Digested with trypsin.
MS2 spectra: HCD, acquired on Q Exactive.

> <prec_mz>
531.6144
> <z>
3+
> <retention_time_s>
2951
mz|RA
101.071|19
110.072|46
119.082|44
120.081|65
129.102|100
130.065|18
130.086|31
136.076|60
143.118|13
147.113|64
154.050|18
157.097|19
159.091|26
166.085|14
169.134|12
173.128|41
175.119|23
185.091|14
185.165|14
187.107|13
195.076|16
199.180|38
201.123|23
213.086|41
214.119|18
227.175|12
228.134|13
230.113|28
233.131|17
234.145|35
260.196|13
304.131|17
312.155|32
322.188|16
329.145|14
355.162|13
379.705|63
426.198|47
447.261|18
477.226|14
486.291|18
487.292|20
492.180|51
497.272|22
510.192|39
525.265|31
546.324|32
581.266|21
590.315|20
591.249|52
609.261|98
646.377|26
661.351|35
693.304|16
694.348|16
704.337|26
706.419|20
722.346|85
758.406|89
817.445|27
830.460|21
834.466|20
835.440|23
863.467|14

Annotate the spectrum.
immonium H 110.072
y_1-H2O 129.102
y_1-NH3 130.086
y_1 147.113
int(PD-CO) 185.091
int(VS) 187.107
int(II-CO) 199.180
int(PD) 213.086
int(VN) 214.119
int(II) 227.175
a_3 230.113
y_2 234.145
int(PDV) 312.155
int(DVN) 329.145
y_7^2 379.705
int(PDVN) 426.198
b_5-H2O 492.180
b_5 510.192
int(PDVNV) 525.265
y_5 546.324
a_6 581.266
b_6-H2O 591.249
b_6 609.261
y_6 661.351
a_7 694.348
b_7-H2O 704.337
b_7 722.346
y_7 758.406

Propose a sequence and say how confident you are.
EGAHDVIIPDVNVSK
Confidence in the match: firm

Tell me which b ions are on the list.
b5, b6 and b7.

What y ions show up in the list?
y1, y2, y5, y6 and y7.

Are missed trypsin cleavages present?
There are none.